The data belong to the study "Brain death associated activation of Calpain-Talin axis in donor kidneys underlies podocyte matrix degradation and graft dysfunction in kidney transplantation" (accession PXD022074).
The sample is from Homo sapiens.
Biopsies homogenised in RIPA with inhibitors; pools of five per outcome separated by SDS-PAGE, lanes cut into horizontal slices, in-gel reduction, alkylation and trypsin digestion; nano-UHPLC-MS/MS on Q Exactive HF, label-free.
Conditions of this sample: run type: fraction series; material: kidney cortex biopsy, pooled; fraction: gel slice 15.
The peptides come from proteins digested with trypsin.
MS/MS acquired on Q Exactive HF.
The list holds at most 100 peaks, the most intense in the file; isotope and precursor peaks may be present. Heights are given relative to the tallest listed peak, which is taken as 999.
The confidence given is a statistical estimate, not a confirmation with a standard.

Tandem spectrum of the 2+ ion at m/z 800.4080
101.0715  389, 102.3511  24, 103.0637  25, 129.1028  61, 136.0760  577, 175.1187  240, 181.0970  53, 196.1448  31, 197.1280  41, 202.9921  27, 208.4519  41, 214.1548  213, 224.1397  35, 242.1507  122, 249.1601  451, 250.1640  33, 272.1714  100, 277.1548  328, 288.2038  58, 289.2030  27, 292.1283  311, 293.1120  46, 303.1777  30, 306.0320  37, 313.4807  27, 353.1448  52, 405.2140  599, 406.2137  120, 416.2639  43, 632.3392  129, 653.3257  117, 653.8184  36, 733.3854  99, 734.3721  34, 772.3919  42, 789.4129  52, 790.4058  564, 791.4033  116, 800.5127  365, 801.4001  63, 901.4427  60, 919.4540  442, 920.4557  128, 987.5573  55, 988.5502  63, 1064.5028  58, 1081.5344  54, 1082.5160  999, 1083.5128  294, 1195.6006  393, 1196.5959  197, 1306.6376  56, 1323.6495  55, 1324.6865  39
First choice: IYQIYEGTSQ[Deamidated]IQR
Reliability: 95%
Modifications: deamidation on Q10
Molecular formula: C71H110N18O24
Calculated monoisotopic mass: 1598.7940 Da
Cleavages seen: 10 of 12
Source protein: Medium-chain specific acyl-CoA dehydrogenase, mitochondrial (ACADM, P11310)
Residues: 396-408
Species: Homo sapiens
Order not shown by the fragments: I1-Y2, S9-Q10
Fragment assignments: 101.0715 (Imm-Q), 136.0760 (Imm-Y), 175.1187 (y_1), 214.1548 (QI-CO internal), 242.1507 (QI internal), 249.1601 (a_2), 250.1640 (a_2 iso1), 277.1548 (b_2), 292.1283 (YQ internal), 293.1120 (YE internal), 303.1777 (y_2), 405.2140 (b_3), 406.2137 (b_3 iso1), 416.2639 (y_3), 632.3392 (y_5), 653.3257 (y_11-H2O++), 653.8184 (y_11-NH3++), 733.3854 (y_6), 772.3919 (y_7-H2O), 790.4058 (y_7), 791.4033 (y_7 iso1), 901.4427 (y_8-H2O), 919.4540 (y_8), 920.4557 (y_8 iso1), 1064.5028 (y_9-H2O), 1082.5160 (y_9), 1083.5128 (y_9 iso1), 1195.6006 (y_10), 1196.5959 (y_10 iso1), 1306.6376 (y_11-NH3), 1323.6495 (y_11)